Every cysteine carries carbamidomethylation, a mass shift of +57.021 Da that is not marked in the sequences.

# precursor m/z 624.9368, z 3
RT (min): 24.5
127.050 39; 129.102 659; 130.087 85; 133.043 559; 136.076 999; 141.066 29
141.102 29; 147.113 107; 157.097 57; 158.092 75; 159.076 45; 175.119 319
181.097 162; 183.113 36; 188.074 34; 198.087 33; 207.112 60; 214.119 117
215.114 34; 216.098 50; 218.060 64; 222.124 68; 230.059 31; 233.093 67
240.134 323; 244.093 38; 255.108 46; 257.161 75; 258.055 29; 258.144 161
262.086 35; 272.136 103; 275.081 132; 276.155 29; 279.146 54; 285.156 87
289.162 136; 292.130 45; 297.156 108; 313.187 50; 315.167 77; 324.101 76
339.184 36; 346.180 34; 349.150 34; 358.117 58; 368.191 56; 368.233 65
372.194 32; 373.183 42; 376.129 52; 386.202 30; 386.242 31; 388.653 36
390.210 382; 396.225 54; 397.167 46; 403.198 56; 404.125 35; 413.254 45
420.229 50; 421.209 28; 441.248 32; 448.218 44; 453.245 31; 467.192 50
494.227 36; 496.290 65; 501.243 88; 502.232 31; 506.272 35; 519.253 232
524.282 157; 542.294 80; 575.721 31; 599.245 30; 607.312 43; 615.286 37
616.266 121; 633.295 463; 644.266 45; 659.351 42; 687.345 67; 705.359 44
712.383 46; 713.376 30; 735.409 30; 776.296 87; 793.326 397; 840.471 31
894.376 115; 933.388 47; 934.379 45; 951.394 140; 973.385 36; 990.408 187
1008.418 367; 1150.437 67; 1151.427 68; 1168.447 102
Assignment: EKGVGAYCGGTCNETNR
Chance of being right: 99%
Other contenders: none in contention
Modifications: only the fixed ones
Elemental formula: C73H117N25O29S2
Monoisotopic mass: 1871.7890 Da
Precursor error: -0.3 ppm
Intensity explained: 79%
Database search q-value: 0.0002
Source protein: methylaspartate ammonia-lyase (TDE_2235, Q73KI3)
Species: Treponema denticola
Peaks accounted for:
- int. GV-CO, 129.102
- Imm-C(cam), 133.043
- Imm-Y, 136.076
- int. GT-H2O, 141.066
- int. GV, 157.097
- y1-NH3, 158.092
- int. GT, 159.076
- y1, 175.119
- int. TN-H2O, 198.087
- int. GVG, 214.119
- int. TN, 216.098
- int. CG, 218.060
- b2-H2O, 240.134
- int. NE, 244.093
- b2, 258.144
- int. TC, 262.086
- y2-NH3, 272.136
- int. CN, 275.081
- int. GVGA, 285.156
- y2, 289.162
- int. GAY, 292.130
- b3-H2O, 297.156
- b3, 315.167
- int. YC, 324.101
- int. TCN-H2O, 358.117
- y3-NH3, 373.183
- int. TCN, 376.129
- y6-NH3++, 388.653
- y3, 390.210
- b4-H2O, 396.225
- y6++, 397.167
- int. CNE, 404.125
- b5-H2O, 453.245
- y8-H2O++, 467.192
- y4-H2O, 501.243
- y4, 519.253
- b6-H2O, 524.282
- b6, 542.294
- y10-H2O++, 575.721
- y5-H2O, 615.286
- y5-NH3, 616.266
- y5, 633.295
- b7-H2O, 687.345
- b7, 705.359
- y6-NH3, 776.296
- y6, 793.326
- y7, 894.376
- y8-H2O, 933.388
- y8, 951.394
- y9-H2O, 990.408
- y9, 1008.418
- y10-H2O, 1150.437
- y10-NH3, 1151.427
- y10, 1168.447

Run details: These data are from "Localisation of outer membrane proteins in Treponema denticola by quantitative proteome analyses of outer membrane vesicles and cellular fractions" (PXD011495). Species of origin: Treponema denticola ATCC 35405. Conditions of this sample: strain: ATCC 35405. The digest was prepared with trypsin. The peptides were measured on Q Exactive.